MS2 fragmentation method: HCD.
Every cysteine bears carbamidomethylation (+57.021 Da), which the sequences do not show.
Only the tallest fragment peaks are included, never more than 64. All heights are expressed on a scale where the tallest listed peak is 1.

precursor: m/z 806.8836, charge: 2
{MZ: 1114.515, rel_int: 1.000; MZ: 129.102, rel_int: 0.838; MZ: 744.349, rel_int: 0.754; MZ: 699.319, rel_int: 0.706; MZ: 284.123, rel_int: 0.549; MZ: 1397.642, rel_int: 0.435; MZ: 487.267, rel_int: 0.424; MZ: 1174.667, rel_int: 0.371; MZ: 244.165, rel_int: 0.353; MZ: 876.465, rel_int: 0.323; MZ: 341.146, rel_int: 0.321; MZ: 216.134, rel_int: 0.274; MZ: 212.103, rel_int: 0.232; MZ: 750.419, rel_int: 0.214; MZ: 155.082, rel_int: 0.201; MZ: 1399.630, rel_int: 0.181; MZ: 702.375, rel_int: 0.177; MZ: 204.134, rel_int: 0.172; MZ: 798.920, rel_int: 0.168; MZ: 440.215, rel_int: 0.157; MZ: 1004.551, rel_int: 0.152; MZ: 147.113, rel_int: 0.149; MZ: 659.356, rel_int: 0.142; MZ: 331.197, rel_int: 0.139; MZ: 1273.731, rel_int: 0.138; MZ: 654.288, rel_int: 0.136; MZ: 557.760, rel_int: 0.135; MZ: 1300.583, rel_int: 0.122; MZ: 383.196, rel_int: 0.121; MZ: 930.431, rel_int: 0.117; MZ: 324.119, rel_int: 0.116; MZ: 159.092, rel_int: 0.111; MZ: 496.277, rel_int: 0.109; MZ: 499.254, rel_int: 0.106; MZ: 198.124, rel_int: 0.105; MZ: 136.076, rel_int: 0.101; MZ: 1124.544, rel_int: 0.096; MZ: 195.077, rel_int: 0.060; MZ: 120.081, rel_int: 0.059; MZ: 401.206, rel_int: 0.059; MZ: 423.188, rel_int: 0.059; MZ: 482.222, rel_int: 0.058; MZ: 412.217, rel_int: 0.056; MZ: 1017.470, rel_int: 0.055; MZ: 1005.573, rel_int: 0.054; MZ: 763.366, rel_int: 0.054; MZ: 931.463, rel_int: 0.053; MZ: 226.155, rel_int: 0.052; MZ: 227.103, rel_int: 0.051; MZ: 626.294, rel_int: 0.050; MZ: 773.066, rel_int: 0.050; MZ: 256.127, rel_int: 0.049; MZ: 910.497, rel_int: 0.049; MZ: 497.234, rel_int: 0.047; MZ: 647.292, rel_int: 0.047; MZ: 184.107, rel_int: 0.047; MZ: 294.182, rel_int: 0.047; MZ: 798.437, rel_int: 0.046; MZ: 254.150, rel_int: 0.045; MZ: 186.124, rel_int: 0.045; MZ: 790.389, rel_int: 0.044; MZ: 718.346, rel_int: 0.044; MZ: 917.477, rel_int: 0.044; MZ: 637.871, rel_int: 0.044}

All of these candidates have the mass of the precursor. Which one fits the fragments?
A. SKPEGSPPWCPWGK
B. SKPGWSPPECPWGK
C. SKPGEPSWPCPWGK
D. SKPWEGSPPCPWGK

Final answer: C, SKPGEPSWPCPWGK. Matches among the b and y ions: 13 for A, 9 for B, 15 for C and 12 for D.

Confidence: 0.99
Peaks accounted for: y9+ = 1114.515, y1-H2O+ = 129.102, y6+ = 744.349, y12++ = 699.319, internal PGE = 284.123, y12+ = 1397.642, y4+ = 487.267, b2+ = 216.134, internal PG = 155.082, y2+ = 204.134, y1+ = 147.113, internal PGEPSW = 654.288, y9++ = 557.760, y11+ = 1300.583, y7+ = 930.431, W immonium = 159.092, b5+ = 499.254, b2-H2O+ = 198.124, b5-NH3+ = 482.222, internal KPGE = 412.217, y8+ = 1017.470, y13++ = 763.366, internal KP = 226.155, internal EP = 227.103, y5+ = 647.292, y2-H2O+ = 186.124
Likely interfering peptide: NPEVGLKPVWYSPK/2 at m/z 807.44, with b2+ = 212.103, y2+ = 244.165, y3+ = 331.197, b3+ = 341.146, b4+ = 440.215, b5+ = 497.234, y7+ = 876.465, y8+ = 1004.551, y10+ = 1174.667, y11+ = 1273.731